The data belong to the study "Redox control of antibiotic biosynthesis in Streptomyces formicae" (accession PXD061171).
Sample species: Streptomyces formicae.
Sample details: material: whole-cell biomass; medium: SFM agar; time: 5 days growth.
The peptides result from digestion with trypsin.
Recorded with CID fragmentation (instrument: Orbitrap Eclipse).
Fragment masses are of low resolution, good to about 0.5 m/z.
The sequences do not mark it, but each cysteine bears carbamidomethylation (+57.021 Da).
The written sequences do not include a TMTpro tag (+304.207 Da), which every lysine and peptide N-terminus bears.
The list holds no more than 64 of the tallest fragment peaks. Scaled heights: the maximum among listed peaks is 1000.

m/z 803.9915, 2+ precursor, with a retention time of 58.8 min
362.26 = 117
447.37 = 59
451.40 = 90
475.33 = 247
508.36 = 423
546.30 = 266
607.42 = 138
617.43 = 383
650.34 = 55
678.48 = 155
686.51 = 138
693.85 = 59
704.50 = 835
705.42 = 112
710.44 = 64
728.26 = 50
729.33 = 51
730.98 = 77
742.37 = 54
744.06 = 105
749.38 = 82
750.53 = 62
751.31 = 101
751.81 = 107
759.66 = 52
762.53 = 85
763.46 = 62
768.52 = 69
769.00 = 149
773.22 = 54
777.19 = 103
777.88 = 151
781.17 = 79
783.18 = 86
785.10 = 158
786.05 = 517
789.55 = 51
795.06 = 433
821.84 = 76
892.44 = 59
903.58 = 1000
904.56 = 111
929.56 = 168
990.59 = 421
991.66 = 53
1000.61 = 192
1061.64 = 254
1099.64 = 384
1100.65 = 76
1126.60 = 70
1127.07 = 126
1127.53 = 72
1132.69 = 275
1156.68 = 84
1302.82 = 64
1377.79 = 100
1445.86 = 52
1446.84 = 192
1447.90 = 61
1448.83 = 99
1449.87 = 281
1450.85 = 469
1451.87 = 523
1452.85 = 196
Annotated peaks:
362.26	b1
447.37	a2
451.40	y1
475.33	b2
508.36	y2
546.30	b3
607.42	y3
617.43	b4
678.48	y4
686.51	b5-18
704.50	b5
705.42	b5 M+1
749.38	y5
789.55	y6-17
795.06	p-18^2+
903.58	y7
904.56	y7 M+1
929.56	b8
990.59	y8
991.66	y8 M+1
1000.61	b9
1061.64	y9
1099.64	b10
1100.65	b10 M+1
1132.69	y10
1156.68	b11
Assignment: GIAASPGAAVGK
Match confidence: 0.99
Also possible: none
Modified residues: only the fixed ones; Molecular formula: C59[13C]14H125N15[15N]4O20; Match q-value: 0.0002; Precursor neutral mass: 1605.968 Da; Order not shown by the fragments: P6-G7